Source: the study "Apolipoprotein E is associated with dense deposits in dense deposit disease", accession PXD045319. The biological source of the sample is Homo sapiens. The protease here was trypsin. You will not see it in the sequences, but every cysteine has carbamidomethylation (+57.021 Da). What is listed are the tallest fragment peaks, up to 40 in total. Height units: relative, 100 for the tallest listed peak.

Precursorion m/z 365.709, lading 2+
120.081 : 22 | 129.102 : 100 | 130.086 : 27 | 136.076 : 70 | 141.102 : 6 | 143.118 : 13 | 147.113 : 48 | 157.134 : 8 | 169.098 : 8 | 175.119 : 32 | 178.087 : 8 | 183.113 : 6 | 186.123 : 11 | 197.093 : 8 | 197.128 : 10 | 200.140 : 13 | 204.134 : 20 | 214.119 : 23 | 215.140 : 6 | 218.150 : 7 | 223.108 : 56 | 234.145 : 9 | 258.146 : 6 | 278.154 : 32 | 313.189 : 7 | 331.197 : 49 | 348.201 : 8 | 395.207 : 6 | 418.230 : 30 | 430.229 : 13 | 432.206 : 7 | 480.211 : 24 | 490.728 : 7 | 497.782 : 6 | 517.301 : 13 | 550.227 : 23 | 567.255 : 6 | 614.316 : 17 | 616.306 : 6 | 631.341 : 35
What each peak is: 129.102 is y1-H2O, 130.086 is y1-NH3, 147.113 is y1, 186.123 is a2, 197.093 is b2-NH3, 214.119 is b2, 234.145 is y2, 313.189 is b3, 331.197 is y3, 418.230 is y4, 517.301 is y5, 614.316 is y6-NH3, 631.341 is y6
Best match: VNVSPSK
Estimated confidence: high
Close rivals: -
PTMs: none
Calculated mass: 729.4021 Da
Explained intensity: 47%
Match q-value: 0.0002
Protein: HLA class II histocompatibility antigen, DP beta 1 chain (HLA-DPB1, P04440)
Location: 126-132